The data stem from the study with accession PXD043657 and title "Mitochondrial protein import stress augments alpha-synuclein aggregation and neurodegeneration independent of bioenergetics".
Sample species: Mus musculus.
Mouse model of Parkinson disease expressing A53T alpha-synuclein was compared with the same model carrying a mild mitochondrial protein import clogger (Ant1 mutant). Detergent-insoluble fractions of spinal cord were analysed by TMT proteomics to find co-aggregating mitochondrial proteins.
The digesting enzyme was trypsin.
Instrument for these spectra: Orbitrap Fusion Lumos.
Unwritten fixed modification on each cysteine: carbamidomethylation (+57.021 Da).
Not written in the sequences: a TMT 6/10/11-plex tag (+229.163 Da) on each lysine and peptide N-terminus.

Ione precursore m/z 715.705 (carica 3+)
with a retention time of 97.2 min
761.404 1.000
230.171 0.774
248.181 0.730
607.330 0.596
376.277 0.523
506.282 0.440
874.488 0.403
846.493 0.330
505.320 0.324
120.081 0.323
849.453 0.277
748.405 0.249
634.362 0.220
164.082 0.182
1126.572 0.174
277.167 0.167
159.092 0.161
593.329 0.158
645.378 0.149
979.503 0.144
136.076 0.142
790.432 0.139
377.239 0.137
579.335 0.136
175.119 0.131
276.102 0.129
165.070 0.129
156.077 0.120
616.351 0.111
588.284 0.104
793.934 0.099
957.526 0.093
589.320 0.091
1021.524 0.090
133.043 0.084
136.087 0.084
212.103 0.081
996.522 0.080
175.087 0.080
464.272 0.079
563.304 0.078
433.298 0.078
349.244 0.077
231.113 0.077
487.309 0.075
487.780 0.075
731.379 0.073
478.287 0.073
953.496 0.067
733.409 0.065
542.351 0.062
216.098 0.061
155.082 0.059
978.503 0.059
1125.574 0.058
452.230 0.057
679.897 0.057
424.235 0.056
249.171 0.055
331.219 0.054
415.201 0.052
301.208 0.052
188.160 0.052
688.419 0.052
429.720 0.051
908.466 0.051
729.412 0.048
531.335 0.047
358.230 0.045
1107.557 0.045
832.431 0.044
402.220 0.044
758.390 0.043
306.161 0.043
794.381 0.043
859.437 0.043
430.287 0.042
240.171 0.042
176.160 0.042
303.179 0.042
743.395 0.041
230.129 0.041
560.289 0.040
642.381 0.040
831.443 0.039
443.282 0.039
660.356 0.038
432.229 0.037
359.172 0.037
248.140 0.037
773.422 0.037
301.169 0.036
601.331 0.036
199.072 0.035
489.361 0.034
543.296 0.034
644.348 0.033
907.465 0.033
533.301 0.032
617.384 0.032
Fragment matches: immonium F 120.08, int(PG) 155.08, int(TN) 216.10, whole tag 230.17, int(M(+15.99)Q) 276.10, a1 349.24, y1 376.28, b1 377.24, int(PGIM(+15.99)) 415.20, a2 478.29, y2-H2O 487.31, y2 505.32, b2 506.28, a3 579.34, b3-H2O 589.32, b3 607.33, y3-H2O 616.35, y3 634.36, y4-NH3 731.38, a5 733.41, b5-H2O 743.40, y4 748.41, b5 761.40, y5-H2O 831.44, y5-NH3 832.43, a6 846.49, y5 849.45, b6 874.49, b7-CH4SO 957.53, y6-H2O 978.50, y6-NH3 979.50, y6 996.52, b7 1021.52, y7-NH3 1107.56
Ranked matches: {"FETPGIM(+15.99)QFTNEEK": "almost certain, 99%"}
Matched intensity: 58%; Bonds covered: 12 of 13; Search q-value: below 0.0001; Source protein: 2-oxoglutarate dehydrogenase complex component E1 (Ogdh, Q60597); Residues: 238-251; Organism: Mus musculus; Observed mass: 2144.093 Da